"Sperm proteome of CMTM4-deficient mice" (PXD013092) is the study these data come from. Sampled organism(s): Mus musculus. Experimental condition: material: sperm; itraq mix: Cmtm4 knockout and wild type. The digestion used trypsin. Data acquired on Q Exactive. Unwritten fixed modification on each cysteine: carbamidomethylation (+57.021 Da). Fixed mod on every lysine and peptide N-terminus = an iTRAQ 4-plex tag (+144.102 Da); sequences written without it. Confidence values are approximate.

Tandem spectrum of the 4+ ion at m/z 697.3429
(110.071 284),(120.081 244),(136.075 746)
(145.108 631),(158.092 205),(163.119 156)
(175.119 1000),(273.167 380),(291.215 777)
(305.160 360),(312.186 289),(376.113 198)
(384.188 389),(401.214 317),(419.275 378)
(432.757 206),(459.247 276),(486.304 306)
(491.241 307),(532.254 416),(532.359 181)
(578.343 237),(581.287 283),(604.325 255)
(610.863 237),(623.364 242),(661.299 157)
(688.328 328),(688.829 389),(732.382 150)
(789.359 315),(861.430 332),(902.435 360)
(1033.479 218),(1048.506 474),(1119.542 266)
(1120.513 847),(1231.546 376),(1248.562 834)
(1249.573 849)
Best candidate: WQPDTEEEYEDSSGNVVNKK, 0.60 or something unlisted, 0.40
Observed mass: 2785.342 Da
Identified fragments:
136.075,immonium Y
145.108,whole tag
291.215,y1
459.247,b2
610.863,y9++
1248.562,b19++